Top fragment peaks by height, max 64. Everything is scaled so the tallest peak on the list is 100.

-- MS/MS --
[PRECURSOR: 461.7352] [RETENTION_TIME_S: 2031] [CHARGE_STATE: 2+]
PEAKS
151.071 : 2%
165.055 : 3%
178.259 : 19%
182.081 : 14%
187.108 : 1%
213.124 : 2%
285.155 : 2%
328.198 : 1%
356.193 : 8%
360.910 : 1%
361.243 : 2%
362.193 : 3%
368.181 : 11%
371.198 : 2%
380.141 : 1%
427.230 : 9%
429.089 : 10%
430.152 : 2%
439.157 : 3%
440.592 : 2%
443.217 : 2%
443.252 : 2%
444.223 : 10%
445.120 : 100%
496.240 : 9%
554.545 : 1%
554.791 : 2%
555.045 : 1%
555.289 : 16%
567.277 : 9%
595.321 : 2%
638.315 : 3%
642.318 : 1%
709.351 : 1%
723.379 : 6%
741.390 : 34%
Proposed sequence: AAAAAAQSVY, probability 0.99
Modifications: none | Mass error: +0.3 ppm | Matched intensity: 42% | Backbone bonds with an ion: 7 of 9 | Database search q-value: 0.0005 | Protein match: Glutathione peroxidase 1 (GPX1, P07203) | Protein positions: 8-17 | Neutral mass: 921.456 Da
Fragment assignments:
- y1, 182.081
- internal-SV, 187.108
- b4, 285.155
- a5, 328.198
- b5, 356.193
- y3, 368.181
- b6, 427.230
- y4, 496.240
- b7, 555.289
- y5, 567.277
- y6, 638.315
- b8, 642.318
- y7, 709.351
- b9-H2O, 723.379
- b9, 741.390

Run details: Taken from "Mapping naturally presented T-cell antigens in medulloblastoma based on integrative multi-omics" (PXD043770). The sample comes from Homo sapiens. Tissue lysed in CHAPS buffer; HLA-I (W6/32) and HLA-II (Tü39/L243) immunoaffinity purification, TFA elution, ultrafiltration; some ZipTip C18 desalted, others direct injection; label-free DDA on Orbitrap Fusion Lumos. Recorded for this sample: material: brain tumor tissue; clinical group: medulloblastoma; extract: HLA class I immunoprecipitation (W6/32). Proteolytic digestion was not part of the sample preparation. Mass spectrometer Orbitrap Fusion Lumos, fragmentation CID.